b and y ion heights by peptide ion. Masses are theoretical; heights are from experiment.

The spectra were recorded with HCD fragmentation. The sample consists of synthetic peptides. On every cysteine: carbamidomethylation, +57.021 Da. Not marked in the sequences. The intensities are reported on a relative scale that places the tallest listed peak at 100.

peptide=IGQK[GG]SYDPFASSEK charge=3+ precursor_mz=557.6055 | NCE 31
1) 147.113 | 8 "y1"
2) 171.113 | 8 "b2"
3) 276.155 | 3 "y2"
4) 299.171 | 8 "b3"
5) 334.666 | 2 "y6²⁺"
6) 363.187 | 8 "y3"
7) 383.193 | 87 "y7²⁺"
8) 440.706 | 3 "y8²⁺"
9) 450.219 | 26 "y4"
10) 453.719 | 7 "b7²⁺"
11) 502.246 | 2 "b8²⁺"
12) 521.257 | 57 "y5"
13) 541.309 | 12 "b4"
14) 628.341 | 13 "b5"
15) 668.325 | 41 "y6"
16) 686.823 | 6 "y11²⁺"
17) 765.378 | 100 "y7"
18) 779.363 | 5 "y13²⁺"
19) 791.405 | 7 "b6"
20) 880.405 | 19 "y8"
21) 906.432 | 21 "b7"
22) 1043.468 | 5 "y9"
23) 1130.500 | 4 "y10"

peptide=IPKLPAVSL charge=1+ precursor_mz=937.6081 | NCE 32
1) 211.144 | 11 "b2"
2) 219.134 | 5 "y2"
3) 318.202 | 9 "y3"
4) 339.239 | 50 "b3"
5) 452.323 | 100 "b4"
6) 486.292 | 84 "y5"
7) 549.376 | 4 "b5"
8) 599.376 | 20 "y6"
9) 620.413 | 12 "b6"
10) 719.481 | 50 "b7"
11) 727.471 | 7 "y7"
12) 806.513 | 10 "b8"
13) 824.524 | 20 "y8"

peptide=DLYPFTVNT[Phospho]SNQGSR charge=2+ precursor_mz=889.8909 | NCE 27
1) 175.119 | 3 "y1"
2) 229.118 | 11 "b2"
3) 319.172 | 3 "y3"
4) 392.182 | 5 "b3"
5) 447.231 | 2 "y4"
6) 489.234 | 2 "b4"
7) 561.274 | 3 "y5"
8) 636.303 | 4 "b5"
9) 648.306 | 6 "y6"
10) 694.304 | 100 "y12²⁺"
11) 775.835 | 23 "y13²⁺"
12) 829.320 | 2 "y7"
13) 836.419 | 2 "b7"
14) 943.363 | 13 "y8"
15) 1042.431 | 9 "y9"
16) 1143.479 | 11 "y10"
17) 1290.547 | 6 "y11"
18) 1387.600 | 22 "y12"

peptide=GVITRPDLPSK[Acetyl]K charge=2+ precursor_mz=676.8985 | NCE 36
1) 147.113 | 28 "y1"
2) 157.097 | 5 "b2"
3) 270.181 | 6 "b3"
4) 317.218 | 34 "y2"
5) 371.229 | 6 "b4"
6) 404.250 | 8 "y3"
7) 501.303 | 27 "y4"
8) 527.330 | 15 "b5"
9) 598.854 | 7 "y10²⁺"
10) 614.387 | 14 "y5"
11) 624.383 | 2 "b6"
12) 739.410 | 100 "b7"
13) 826.467 | 12 "y7"
14) 852.494 | 42 "b8"
15) 1036.579 | 23 "b10"
16) 1083.616 | 11 "y9"
17) 1196.700 | 7 "y10"
18) 1206.684 | 11 "b11"

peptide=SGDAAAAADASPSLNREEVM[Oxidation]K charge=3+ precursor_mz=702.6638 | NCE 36
1) 145.061 | 24 "b2"
2) 147.113 | 11 "y1"
3) 260.088 | 100 "b3"
4) 294.148 | 20 "y2"
5) 331.125 | 32 "b4"
6) 393.217 | 7 "y3"
7) 402.162 | 21 "b5"
8) 473.199 | 11 "b6"
9) 522.259 | 2 "y4"
10) 544.236 | 4 "b7"
11) 561.285 | 1 "y9²⁺"
12) 609.811 | 21 "y10²⁺"
13) 653.327 | 9 "y11²⁺"
14) 688.846 | 11 "y12²⁺"
15) 746.359 | 7 "y13²⁺"
16) 781.878 | 9 "y14²⁺"
17) 807.403 | 2 "y6"
18) 817.396 | 7 "y15²⁺"
19) 852.915 | 5 "y16²⁺"
20) 888.433 | 3 "y17²⁺"
21) 921.446 | 5 "y7"
22) 1034.530 | 2 "y8"
23) 1121.562 | 5 "y9"
24) 1218.615 | 30 "y10"
25) 1305.647 | 8 "y11"
26) 1376.684 | 3 "y12"
27) 1491.711 | 2 "y13"

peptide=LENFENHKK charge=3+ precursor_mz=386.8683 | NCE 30
1) 147.113 | 81 "y1"
2) 243.134 | 32 "b2"
3) 275.208 | 59 "y2"
4) 401.714 | 100 "y6²⁺"
5) 412.267 | 14 "y3"
6) 458.735 | 98 "y7²⁺"
7) 523.257 | 36 "y8²⁺"
8) 526.310 | 57 "y4"
9) 655.352 | 83 "y5"
10) 802.421 | 98 "y6"

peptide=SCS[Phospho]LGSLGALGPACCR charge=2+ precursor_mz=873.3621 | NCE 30
1) 175.119 | 6 "y1"
2) 248.070 | 8 "b2"
3) 335.150 | 6 "y2"
4) 495.180 | 8 "y3"
5) 663.270 | 36 "y5"
6) 720.292 | 100 "y6"
7) 833.376 | 47 "y7"
8) 904.413 | 25 "y8"
9) 961.434 | 91 "y9"
10) 1074.518 | 24 "y10"
11) 1161.550 | 22 "y11"
12) 1218.572 | 45 "y12"
13) 1331.656 | 4 "y13"